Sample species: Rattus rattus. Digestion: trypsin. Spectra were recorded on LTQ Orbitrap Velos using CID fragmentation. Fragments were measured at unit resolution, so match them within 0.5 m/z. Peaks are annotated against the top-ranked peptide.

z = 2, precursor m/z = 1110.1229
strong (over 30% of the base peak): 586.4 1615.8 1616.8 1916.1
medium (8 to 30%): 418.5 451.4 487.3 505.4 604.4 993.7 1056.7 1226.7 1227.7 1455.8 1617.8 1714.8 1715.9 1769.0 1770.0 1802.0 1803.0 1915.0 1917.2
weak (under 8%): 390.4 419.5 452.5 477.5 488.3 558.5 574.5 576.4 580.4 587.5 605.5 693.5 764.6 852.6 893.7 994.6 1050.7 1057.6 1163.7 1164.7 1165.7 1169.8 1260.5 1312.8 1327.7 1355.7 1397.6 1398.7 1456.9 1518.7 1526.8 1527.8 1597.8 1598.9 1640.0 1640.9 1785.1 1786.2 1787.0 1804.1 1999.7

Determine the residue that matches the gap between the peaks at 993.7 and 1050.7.
Here the gap is 57.0, a match for glycine (G) with its residue mass of 57.0.

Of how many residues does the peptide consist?
A total of 14 residues.

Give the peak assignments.
- 451.4: y1 +K[iTRAQ8plex]
- 580.4: y2 +E
- 693.5: y3 +L
- 764.6: y4 +A
- 893.7: y5 +E
- 1056.7: y6 +Y
- 1169.8: y7 +L
- 1226.7: y8 +G
- 1355.7: y9 +E
- 1518.7: y10 +Y
- 1615.8: y11 +P
- 1714.8: y12 +V
- 1802.0: y13 +S
- 418.5: b1 +[iTRAQ8plex]-L
- 505.4: b2 +S
- 604.4: b3 +V
- 993.7: b6 +PYE
- 1050.7: b7 +G
- 1163.7: b8 +L
- 1455.8: b10 +YE
- 1526.8: b11 +A
- 1640.0: b12 +L
- 1769.0: b13 +E
- 1597.8: y11-H2O
- 1785.1: y13-NH3
- 487.3: b2-H2O
- 586.4: b3-H2O
- 390.4: a1
- 477.5: a2
- 576.4: a3
- 419.5: b1 isotope
- 452.5: y1 isotope
- 587.5: b3-H2O isotope
- 605.5: b3 isotope
- 994.6: b6 isotope
- 1057.6: y6 isotope
- 1227.7: y8 isotope
- 1456.9: b10 isotope
- 1527.8: b11 isotope
- 1715.9: y12 isotope
- 1770.0: b13 isotope
- 1786.2: y13-NH3 isotope
- 1803.0: y13 isotope

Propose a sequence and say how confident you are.
[iTRAQ8plex]-LSVPYEGLYEALEK[iTRAQ8plex] [99%]

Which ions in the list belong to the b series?
b1, b2, b3, b6, b7, b8, b10, b11, b12 and b13.

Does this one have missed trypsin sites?
The peptide contains none.

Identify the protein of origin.
Neuroendocrine convertase 1 (Pcsk1, P28840, Rattus norvegicus), residues 692 to 705.

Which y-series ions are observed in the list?
y1, y2, y3, y4, y5, y6, y7, y8, y9, y10, y11, y12 and y13.